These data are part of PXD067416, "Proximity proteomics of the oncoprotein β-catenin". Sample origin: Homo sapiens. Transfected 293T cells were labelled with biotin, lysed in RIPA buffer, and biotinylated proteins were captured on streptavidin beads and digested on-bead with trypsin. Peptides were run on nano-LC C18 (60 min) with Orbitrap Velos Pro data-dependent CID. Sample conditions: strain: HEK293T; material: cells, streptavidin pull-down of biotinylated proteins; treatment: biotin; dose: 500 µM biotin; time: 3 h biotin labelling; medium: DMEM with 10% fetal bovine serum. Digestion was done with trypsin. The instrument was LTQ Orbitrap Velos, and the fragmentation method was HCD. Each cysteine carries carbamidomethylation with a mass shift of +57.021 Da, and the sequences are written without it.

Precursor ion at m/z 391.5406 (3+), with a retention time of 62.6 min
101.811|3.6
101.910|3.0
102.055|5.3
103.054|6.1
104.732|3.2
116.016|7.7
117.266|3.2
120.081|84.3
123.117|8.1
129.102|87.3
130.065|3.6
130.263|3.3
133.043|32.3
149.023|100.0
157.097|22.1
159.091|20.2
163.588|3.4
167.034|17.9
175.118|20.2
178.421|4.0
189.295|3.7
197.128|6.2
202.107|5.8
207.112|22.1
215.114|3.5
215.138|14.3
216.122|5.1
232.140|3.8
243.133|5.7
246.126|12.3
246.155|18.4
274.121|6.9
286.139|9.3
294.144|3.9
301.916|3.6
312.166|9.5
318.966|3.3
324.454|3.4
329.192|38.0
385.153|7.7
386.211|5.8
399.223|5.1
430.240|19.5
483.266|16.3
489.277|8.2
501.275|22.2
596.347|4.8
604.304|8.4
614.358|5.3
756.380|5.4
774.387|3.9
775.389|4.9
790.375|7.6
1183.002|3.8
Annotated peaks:
| m/z | ion |
|---|---|
| 175.12 | y1 +R |
| 232.14 | y2 +G |
| 329.19 | y3 +P |
| 430.24 | y4 +T |
| 501.28 | y5 +A |
| 614.36 | y6 +I |
| 774.39 | y7 +C |
| 157.10 | b2 +GV |
| 286.14 | b3 +E |
| 399.22 | b4 +I |
| 215.11 | y2-NH3 |
| 312.17 | y3-NH3 |
| 207.11 | y4-NH3^2 |
| 483.27 | y5-H2O |
| 596.35 | y6-H2O |
| 756.38 | y7-H2O |
| 129.10 | a2 |
| 102.06 | E immonium |
| 133.04 | C(cam) immonium |
Putative peptide: GVEICIATPGR
Estimated confidence: 99%
PTMs: only the fixed ones; Formula: C49H85N15O16S; Calculated monoisotopic mass: 1171.6019 Da; Share of listed intensity explained: 45%; Backbone bonds with an ion: 9 of 10; Measured neutral mass: 1171.600 Da; Stretches of unproven order: G1-V2